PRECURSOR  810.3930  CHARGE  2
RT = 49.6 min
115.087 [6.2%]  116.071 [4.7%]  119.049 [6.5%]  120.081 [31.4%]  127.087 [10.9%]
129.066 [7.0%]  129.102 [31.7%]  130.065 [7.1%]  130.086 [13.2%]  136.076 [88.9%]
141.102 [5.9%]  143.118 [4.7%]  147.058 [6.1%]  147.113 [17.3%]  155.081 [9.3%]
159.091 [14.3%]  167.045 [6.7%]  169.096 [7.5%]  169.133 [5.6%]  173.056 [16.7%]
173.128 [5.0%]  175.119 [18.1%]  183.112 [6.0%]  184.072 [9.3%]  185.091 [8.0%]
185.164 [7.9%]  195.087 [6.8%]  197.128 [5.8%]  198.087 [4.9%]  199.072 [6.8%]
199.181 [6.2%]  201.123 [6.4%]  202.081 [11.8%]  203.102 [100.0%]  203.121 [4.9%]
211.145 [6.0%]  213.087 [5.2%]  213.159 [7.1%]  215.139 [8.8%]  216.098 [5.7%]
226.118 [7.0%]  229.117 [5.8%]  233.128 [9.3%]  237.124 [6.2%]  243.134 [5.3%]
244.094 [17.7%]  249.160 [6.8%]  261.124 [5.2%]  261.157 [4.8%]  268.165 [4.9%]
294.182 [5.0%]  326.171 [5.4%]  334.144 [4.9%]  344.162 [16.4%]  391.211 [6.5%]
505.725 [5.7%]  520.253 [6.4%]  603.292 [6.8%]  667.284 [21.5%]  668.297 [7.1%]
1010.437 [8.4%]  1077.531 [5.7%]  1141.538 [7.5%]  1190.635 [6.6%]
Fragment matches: [(136.08, "immonium Y"), (185.09, "y2-H2O"), (195.09, "b2"), (203.10, "y2"), (326.17, "int. PVE"), (391.21, "b4"), (505.73, "b9-H2O^2"), (520.25, "b5"), (603.29, "b6-CH4SO"), (667.28, "b6"), (1010.44, "b9-H2O"), (1077.53, "b10-CH4SO"), (1141.54, "b10")]
Proposed sequence: HGPVEM[+15.9949]PYTLLYPS (80%); or anything else (20%)
Measured neutral mass: 1618.771 Da

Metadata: Cleavage enzyme: trypsin. Peptide fragmentation: HCD.